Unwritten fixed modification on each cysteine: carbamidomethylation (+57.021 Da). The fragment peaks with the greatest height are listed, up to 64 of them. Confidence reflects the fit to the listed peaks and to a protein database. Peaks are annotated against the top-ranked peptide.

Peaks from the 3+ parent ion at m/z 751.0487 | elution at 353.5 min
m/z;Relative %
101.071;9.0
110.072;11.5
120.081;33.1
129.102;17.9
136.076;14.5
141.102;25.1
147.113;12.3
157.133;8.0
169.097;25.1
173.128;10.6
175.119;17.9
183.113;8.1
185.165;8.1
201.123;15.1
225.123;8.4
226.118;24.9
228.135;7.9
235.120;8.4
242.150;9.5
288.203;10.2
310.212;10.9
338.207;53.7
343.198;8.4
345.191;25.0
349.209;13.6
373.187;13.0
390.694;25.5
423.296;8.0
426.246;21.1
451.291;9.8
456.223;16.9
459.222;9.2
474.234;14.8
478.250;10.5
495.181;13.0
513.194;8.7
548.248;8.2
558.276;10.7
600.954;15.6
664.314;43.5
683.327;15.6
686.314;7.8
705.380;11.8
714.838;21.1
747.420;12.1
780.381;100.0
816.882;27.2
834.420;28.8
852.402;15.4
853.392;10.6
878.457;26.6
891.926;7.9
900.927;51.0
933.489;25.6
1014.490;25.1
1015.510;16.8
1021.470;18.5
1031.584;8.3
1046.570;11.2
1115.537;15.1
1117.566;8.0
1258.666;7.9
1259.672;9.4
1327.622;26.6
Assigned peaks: y7+ (780.38), b3+ (338.21), y17++ (900.93), y12++ (664.31), imm. F (120.08), y15++ (816.88), y12+ (1327.62), y7++ (390.69), int. PA-CO (141.10), int. PA (169.10), y9+ (1014.49), int. PAG (226.12), y4+ (426.25), y13++ (714.84), y1+ (175.12), y6+ (683.33), y16++ (852.40), y10+ (1115.54), int. PAGFT (474.23), int. PAGF (373.19), imm. H (110.07), a3+ (310.21), y10++ (558.28), b4+ (451.29), y8++ (459.22), imm. Q (101.07), int. PH (235.12), b2+ (225.12), int. PDTPH (548.25), a4+ (423.30), y17-H2O++ (891.93)
Sequences that fit:
1) [Gln->pyro-Glu]-QILLPAGFTPDTPHPPCPPGR, probability 0.99
Modifications: cyclisation to pyroglutamate on the N-terminus | Formula: C103H155N27O28S | Monoisotopic mass: 2250.1256 Da | Bond coverage: 14 of 20 | From protein: Ciliary microtubule inner protein 2A (CIMIP2A, Q6J272) | Protein positions: 123-143 | Neutral mass: 2250.124 Da

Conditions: Biological source: Homo sapiens. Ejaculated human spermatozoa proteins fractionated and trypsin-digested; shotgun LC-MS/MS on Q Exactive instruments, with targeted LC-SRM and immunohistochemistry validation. The sample: material: ejaculated spermatozoa. For digestion, trypsin was used. These are HCD spectra.